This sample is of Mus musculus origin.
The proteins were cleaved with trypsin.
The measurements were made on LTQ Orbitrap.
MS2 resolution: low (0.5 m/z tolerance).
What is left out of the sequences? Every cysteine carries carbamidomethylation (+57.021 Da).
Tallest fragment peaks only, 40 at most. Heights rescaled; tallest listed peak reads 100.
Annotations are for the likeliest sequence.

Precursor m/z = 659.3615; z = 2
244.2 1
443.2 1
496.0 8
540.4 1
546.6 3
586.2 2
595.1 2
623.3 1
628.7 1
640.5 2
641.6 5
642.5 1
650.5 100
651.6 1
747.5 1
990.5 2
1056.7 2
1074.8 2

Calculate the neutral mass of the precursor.
M = (m/z − 1.00728) × 2 = 1316.708 Da.

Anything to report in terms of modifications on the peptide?
No, there is none to report.

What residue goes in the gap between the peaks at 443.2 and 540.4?
A residue mass of 97.1, that of proline (P), matches the observed gap of 97.2.

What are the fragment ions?
y2 (244.2) | y4 (443.2) | y9^2+ (496.0) | y5 (540.4) | y10^2+ (546.6) | y11^2+ (595.1) | parent-H2O^2+ (650.5) | b10-H2O (1056.7)

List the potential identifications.
  EPTPPKQPAQPK 99%

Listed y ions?
y2, y4, y5, y9, y10 and y11.